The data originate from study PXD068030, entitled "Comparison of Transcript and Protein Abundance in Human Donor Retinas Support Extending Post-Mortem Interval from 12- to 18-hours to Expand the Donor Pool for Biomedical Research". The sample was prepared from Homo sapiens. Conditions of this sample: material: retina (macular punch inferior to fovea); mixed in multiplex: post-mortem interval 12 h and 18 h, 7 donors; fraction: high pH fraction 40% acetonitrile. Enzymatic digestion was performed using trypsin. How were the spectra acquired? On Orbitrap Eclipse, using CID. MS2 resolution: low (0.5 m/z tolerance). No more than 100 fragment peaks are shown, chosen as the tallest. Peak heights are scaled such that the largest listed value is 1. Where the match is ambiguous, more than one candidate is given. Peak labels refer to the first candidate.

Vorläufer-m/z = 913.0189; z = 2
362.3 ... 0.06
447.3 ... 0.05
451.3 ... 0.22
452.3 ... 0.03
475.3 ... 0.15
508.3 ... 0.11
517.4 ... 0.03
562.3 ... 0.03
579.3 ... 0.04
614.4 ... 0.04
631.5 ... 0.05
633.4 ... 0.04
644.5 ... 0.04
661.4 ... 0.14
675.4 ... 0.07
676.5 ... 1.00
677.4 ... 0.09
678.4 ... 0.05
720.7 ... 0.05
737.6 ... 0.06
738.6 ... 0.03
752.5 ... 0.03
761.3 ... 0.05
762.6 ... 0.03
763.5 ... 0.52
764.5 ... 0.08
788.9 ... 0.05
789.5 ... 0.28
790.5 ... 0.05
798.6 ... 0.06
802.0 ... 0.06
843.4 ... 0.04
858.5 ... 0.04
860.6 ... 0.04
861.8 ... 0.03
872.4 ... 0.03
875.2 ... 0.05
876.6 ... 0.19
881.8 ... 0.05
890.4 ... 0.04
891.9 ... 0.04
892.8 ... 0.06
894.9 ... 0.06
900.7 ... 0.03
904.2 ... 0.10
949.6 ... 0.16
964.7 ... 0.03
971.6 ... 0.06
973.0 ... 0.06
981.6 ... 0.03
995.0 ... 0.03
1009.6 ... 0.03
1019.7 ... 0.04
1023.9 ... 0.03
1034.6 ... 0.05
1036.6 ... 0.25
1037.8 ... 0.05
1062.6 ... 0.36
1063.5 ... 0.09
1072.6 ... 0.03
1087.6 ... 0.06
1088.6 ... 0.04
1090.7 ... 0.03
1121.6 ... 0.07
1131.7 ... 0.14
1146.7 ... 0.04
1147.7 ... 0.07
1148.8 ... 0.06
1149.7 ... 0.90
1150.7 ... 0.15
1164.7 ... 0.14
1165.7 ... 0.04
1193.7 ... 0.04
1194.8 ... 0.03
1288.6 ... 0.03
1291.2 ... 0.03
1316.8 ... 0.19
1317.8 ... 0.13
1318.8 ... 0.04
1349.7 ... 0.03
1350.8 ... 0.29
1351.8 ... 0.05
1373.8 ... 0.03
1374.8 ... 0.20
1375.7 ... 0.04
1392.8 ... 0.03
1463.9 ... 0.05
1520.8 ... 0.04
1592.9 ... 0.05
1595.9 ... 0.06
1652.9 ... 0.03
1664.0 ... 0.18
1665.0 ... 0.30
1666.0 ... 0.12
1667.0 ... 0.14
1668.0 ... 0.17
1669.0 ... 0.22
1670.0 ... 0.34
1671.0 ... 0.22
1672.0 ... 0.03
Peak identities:
451.3 → y(1)
579.3 → y(2)
676.5 → y(3)
763.5 → y(4)
876.6 → y(5)
1036.6 → y(6)
1164.7 → y(7)
1350.8 → y(8)
1463.9 → y(9)
362.3 → b(1)
475.3 → b(2)
661.4 → b(3)
789.5 → b(4)
949.6 → b(5)
1062.6 → b(6)
1149.7 → b(7)
1374.8 → b(9)
562.3 → y(2)-NH3
858.5 → y(5)-H2O
1019.7 → y(6)-NH3
1146.7 → y(7)-H2O
1147.7 → y(7)-NH3
1131.7 → b(7)-H2O
447.3 → a(2)
633.4 → a(3)
1034.6 → a(6)
1121.6 → a(7)
904.2 → prec-H2O++
452.3 → y(1) isotope
677.4 → y(3) isotope
764.5 → y(4) isotope
790.5 → b(4) isotope
1037.8 → y(6) isotope
1063.5 → b(6) isotope
1148.8 → y(7)-NH3 isotope
1150.7 → b(7) isotope
1165.7 → y(7) isotope
1351.8 → y(8) isotope
1375.7 → b(9) isotope
Call: [TMTpro]-GIWQC[Carbamidomethyl]LSPQK[TMTpro], probability 99%
PTMs: a TMTpro tag on the N-terminus, carbamidomethylation on C5 and a TMTpro tag on K10
Precursor error: +1.1 ppm
Explained intensity: 60%
Backbone bonds with an ion: 9 of 9
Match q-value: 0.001
Source protein: RPE-retinal G protein-coupled receptor (RGR, P47804)
Residues: 275-284
Species: Homo sapiens